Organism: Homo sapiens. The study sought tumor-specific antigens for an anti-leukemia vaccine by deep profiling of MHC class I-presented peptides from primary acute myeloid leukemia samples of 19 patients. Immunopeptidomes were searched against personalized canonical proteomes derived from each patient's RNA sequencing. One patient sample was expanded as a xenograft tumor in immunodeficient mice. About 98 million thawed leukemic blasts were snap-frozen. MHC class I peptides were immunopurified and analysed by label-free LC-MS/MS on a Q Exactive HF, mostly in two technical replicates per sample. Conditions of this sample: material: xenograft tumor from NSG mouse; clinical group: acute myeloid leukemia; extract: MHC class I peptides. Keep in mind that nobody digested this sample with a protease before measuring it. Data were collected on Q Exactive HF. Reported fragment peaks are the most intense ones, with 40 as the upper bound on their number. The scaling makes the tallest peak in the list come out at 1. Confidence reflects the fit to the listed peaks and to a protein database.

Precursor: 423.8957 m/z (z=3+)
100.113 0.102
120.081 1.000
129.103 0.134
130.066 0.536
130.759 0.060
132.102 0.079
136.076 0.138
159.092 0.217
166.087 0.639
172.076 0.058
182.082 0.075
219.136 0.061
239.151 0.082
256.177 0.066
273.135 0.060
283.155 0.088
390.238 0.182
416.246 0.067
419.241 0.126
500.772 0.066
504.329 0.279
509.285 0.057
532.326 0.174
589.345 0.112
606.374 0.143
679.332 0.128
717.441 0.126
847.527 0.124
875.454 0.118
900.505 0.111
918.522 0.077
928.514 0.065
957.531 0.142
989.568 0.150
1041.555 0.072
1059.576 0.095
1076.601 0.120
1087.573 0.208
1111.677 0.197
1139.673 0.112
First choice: VRYLGKNWSF, 99%
PTMs: none
Formula: C61H88N16O14
Monoisotopic mass: 1268.6666 Da
Mass error: -1.0 ppm
Intensity explained: 52%
Backbone bonds with an ion: 8 of 9
Protein: Protein spinster homolog 3 (SPNS3, Q6ZMD2)
Protein positions: 251-260
Observed mass: 1268.665 Da
Annotation: 120.08 b2-17(2+); 136.08 imm. Y; 159.09 imm. W; 166.09 y1; 239.15 b2-17; 256.18 b2; 416.25 b7(2+); 419.24 b3; 500.77 b8-17(2+); 504.33 a4; 509.29 b8(2+); 532.33 b4; 589.35 b5; 717.44 b6; 1087.57 b9-17